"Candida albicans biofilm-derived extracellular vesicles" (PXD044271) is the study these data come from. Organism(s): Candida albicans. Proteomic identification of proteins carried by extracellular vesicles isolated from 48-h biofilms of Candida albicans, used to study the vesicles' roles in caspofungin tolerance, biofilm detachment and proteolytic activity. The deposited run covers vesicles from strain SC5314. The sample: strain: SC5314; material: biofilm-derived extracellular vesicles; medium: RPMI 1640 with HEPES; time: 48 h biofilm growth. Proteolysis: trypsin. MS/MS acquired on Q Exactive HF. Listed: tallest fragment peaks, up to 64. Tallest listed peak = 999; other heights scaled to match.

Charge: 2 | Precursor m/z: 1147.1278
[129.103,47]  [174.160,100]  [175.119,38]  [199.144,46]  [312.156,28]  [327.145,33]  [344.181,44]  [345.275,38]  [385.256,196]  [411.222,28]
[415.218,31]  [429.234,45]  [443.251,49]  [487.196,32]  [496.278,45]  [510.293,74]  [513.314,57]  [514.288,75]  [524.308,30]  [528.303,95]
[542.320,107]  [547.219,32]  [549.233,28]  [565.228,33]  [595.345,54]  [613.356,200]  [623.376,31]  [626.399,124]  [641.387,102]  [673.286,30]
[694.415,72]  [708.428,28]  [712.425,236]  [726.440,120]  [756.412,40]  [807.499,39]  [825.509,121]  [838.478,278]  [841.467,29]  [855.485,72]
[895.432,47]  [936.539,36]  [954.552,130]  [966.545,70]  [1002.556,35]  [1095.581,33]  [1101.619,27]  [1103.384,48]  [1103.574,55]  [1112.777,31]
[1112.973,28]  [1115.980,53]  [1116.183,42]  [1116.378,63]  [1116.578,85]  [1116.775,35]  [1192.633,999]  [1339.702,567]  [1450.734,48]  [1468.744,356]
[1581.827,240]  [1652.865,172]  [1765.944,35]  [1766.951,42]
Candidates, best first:
1. VVVTELALEFPEQPDLQPIR | 0.99
Modified residues: none | Calculated mass: 2292.2365 Da | Precursor mass error: +2.0 ppm | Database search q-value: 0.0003 | Measured neutral mass: 2292.241 Da | Stretches of unproven order: V3-E5, P14-D15, P18-I19
Fragment annotation: {"175.119": "y1", "385.256": "y3", "513.314": "y4", "626.399": "y5", "838.478": "y7", "966.545": "y8", "1095.581": "y9", "1192.633": "y10", "1339.702": "y11", "1468.744": "y12", "1581.827": "y13", "1652.865": "y14", "1765.944": "y15", "199.144": "b2", "528.303": "b5", "641.387": "b6", "712.425": "b7", "825.509": "b8", "954.552": "b9", "1101.619": "b10", "1450.734": "y12-18", "510.293": "b5-18", "623.376": "b6-18", "694.415": "b7-18", "807.499": "b8-18", "936.539": "b9-18", "344.181": "internal TEL", "415.218": "internal TELA", "429.234": "internal VVTE", "443.251": "internal VTEL", "1766.951": "y15 iso1"}